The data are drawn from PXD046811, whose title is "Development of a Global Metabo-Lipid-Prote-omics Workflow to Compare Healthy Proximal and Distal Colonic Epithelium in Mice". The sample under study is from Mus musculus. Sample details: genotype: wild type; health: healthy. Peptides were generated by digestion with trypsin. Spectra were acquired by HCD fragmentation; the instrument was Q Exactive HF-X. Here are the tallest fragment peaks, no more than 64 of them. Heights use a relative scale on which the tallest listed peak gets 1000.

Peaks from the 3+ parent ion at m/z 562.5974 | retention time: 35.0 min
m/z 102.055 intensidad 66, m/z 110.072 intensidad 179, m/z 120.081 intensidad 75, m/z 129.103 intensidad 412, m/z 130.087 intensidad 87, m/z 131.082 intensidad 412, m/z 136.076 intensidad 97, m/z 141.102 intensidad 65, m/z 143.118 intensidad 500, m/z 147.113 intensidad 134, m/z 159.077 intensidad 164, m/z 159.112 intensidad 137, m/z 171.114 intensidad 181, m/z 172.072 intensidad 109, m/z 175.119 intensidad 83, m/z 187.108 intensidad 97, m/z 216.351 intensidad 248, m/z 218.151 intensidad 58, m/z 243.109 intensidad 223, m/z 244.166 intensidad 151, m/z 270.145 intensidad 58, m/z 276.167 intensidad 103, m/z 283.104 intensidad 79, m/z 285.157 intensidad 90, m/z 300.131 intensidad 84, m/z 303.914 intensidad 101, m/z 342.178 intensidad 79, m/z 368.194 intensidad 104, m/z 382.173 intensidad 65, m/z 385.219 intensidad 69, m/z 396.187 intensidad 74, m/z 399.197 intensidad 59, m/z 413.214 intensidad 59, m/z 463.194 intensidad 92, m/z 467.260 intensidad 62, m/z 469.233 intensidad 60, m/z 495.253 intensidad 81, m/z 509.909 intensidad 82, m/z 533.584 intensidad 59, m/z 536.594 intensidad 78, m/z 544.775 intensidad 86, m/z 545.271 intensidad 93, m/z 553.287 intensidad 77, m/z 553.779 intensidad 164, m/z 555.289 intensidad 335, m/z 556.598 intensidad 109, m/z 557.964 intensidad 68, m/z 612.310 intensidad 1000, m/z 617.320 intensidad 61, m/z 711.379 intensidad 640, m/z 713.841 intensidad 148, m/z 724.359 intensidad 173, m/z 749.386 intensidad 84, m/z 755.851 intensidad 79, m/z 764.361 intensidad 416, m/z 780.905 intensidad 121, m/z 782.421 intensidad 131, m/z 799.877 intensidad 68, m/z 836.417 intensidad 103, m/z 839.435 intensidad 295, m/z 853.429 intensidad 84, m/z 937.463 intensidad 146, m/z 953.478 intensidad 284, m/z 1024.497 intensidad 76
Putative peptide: SATADREFSKEDMAK
Estimated confidence: 90%
Close rivals: none close
PTMs: none | Elemental formula: C69H112N20O27S | Calculated mass: 1684.7726 Da | Matched intensity: 24% | Bonds covered: 5 of 14 | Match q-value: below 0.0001 | Organism: Mus musculus | Measured neutral mass: 1684.770 Da | Order taken from the database: A4-M13
Explained peaks: 147.11 -> y1 | 218.15 -> y2 | 713.84 -> y12 2+ | 764.36 -> y13 2+ | 509.91 -> y13 3+ | 799.88 -> y14 2+ | 159.08 -> b2 | 129.10 -> y1-H2O | 130.09 -> y1-NH3 | 396.19 -> y7-NH3 2+ | 755.85 -> y13-NH3 2+ | 131.08 -> a2 | 556.60 -> prec-H2O 3+ | 102.06 -> Imm-E | 120.08 -> Imm-F